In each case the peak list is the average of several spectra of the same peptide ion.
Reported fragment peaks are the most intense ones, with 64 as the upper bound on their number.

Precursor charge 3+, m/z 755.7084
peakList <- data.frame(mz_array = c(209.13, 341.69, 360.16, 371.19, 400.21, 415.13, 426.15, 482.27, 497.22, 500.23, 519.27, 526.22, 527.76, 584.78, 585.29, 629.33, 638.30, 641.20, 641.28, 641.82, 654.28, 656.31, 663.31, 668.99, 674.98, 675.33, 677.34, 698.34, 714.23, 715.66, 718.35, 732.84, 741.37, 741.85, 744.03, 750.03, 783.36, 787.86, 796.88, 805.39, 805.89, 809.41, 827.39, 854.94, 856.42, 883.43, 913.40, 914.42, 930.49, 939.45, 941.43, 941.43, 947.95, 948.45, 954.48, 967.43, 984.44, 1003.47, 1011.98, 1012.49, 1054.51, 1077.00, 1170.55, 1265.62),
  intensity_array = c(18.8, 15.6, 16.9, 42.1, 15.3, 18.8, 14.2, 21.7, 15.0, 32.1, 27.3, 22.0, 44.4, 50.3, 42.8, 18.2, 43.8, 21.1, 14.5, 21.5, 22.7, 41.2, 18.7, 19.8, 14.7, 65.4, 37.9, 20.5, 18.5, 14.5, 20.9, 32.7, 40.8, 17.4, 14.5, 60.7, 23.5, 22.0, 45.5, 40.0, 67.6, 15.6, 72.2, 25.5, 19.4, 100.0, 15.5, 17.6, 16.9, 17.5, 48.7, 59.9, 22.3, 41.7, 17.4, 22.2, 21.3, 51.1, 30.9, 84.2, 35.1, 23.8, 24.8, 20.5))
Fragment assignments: {"y4": 482.27, "y6": 698.34, "y7": 827.39, "y8": 941.43, "y9": 1054.51, "y9^2": 527.76, "y10^2": 584.78, "y13^2": 741.37, "y14^2": 805.39, "y15^2": 854.94, "y16^2": 883.43, "y17^2": 947.95, "y18^2": 1011.98, "b3": 371.19, "b4": 500.23, "b6": 656.31, "b8": 913.40, "b9": 984.44, "y13-NH3^2": 732.84, "y14-NH3^2": 796.88, "y17-NH3^2": 939.45, "y18-NH3^2": 1003.47, "b6-H2O": 638.30, "b9-NH3": 967.43, "parent-NH3^3": 750.03, "y10^2 iso1": 585.29, "y14^2 iso1": 805.89, "y17^2 iso1": 948.45}
Match: LEQEGVQEALNLNESELHGR (secure, 99%)
Modifications: none; Elemental formula: C94H153N29O36; Calculated monoisotopic mass: 2264.1033 Da; Cleavages seen: 14 of 19; Residues whose order the peaks leave open: L1-E2, S15-E16, L17-R20

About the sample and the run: The sample was obtained from Zea mays. Fragmentation mode: CID.